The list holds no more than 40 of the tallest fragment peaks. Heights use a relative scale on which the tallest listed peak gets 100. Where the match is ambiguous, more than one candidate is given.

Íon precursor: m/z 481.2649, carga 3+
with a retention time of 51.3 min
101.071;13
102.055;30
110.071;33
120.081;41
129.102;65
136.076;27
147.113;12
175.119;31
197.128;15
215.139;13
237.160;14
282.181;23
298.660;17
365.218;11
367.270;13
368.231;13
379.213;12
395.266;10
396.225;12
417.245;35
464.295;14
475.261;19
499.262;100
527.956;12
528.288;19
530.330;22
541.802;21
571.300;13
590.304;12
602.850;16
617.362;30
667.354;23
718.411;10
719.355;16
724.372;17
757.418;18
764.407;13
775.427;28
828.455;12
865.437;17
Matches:
* RIDGGPAGTSILER (confidence 99%)
Mods: none
Elemental formula: C60H104N20O21
Calculated monoisotopic mass: 1440.7685 Da
Share of listed intensity explained: 47%
Bond coverage: 8 of 13
Neutral mass: 1440.773 Da
Annotated peaks:
ion	m/z
E immonium	102.06
y1	175.12
b6^2+	298.66
y7-H2O^2+	379.21
y3	417.25
parent-H2O^3+	475.26
b5	499.26
y4	530.33
y5	617.36
b7	667.35
y6	718.41
b8	724.37
y7-H2O	757.42
y7	775.43
y8-H2O	828.46

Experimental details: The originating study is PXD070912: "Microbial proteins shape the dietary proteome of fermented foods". Conditions of this sample: material: tempeh; extract: SDS lysate, S-Trap tryptic peptides. Peptides were produced with trypsin as the protease. Instrument: Orbitrap Exploris 480 (fragmentation by HCD).